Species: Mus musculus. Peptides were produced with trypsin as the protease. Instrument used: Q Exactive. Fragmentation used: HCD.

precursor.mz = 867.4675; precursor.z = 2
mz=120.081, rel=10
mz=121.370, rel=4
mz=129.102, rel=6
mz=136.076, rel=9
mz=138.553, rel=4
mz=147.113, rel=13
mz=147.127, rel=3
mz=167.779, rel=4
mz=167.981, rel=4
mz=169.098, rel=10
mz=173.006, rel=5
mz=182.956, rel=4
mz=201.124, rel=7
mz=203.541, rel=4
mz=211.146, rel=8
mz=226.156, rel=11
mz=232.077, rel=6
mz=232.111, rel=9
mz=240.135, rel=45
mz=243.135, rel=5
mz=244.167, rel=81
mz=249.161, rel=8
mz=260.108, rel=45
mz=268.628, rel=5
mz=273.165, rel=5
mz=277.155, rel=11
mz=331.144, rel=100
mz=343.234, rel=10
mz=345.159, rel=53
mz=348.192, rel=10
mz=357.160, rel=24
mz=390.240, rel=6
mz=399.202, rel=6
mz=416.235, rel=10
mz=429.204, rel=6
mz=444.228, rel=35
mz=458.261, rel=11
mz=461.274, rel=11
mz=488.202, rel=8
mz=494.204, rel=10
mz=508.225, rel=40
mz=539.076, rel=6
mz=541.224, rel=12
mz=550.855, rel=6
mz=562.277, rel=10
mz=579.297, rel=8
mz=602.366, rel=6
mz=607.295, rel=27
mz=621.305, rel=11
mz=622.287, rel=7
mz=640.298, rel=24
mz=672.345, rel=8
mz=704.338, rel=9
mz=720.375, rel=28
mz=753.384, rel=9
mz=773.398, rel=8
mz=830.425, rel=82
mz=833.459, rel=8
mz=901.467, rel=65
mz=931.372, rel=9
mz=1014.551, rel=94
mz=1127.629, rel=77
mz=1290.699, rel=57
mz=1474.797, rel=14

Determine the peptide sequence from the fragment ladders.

For the precursor at m/z 867.4675 in charge state 2+, the neutral mass is 1732.920 Da.

y ladder, starting at 19.018 for water plus a proton, read from the C-terminus:
y1 147.113: +128.095 = K
y2 244.167: +97.054 = P
y3 343.234: +99.067 = V
y4 458.261: +115.027 = D
y6 672.345: +214.084 = tentatively D + V, order unknown
y7 773.398: +101.053 = T
y8 830.425: +57.027 = G
y9 901.467: +71.042 = A
y10 1014.551: +113.084 = L/I
y11 1127.629: +113.078 = L/I
y12 1290.699: +163.070 = Y
Gap from the last y ion to MH+: 443.23 = a gap, left open

b series from the N-terminal end, starting value H+ (1.007):
b2 260.108: +259.101 = tentatively C(+57.02) + V, or M + Q, order unknown
b3 331.144: +71.036 = A
b4 444.228: +113.084 = L/I
b5 607.295: +163.067 = Y
b6 720.375: +113.080 = L/I
b7 833.459: +113.084 = L/I

What the steps support is {259.101}ALYLLAGT{214.084}DVPK; they leave the rest open. Each L may be isoleucine.

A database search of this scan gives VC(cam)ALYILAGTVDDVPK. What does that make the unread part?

VC(cam) accounts for the 259.101 gap (calc. 259.099).
VD accounts for the 214.084 gap (calc. 214.095).
Its calculated mass is 1732.907 Da, and the precursor gives 1732.920.

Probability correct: 99%
Marked peaks: b3 = 331.14; y10 = 1014.55; y8 = 830.43; y2 = 244.17; y11 = 1127.63; y9 = 901.47; y12 = 1290.70; internal-C(cam)AL = 345.16; b2 = 260.11; internal-C(cam)ALY = 508.23; b4 = 444.23; b6 = 720.38; b5 = 607.30; y14 = 1474.80; y1 = 147.11; y2-H2O = 226.16; internal-ALYI = 461.27; internal-LY = 277.16; y4 = 458.26; internal-ALY = 348.19; a4 = 416.24; y3 = 343.23; imm. Y = 136.08; a2 = 232.11; b7 = 833.46; a5 = 579.30; y7 = 773.40; y6 = 672.35; internal-LY-CO = 249.16; internal-TV = 201.12; y1-H2O = 129.10; internal-LYI = 390.24; internal-C(cam)A = 232.08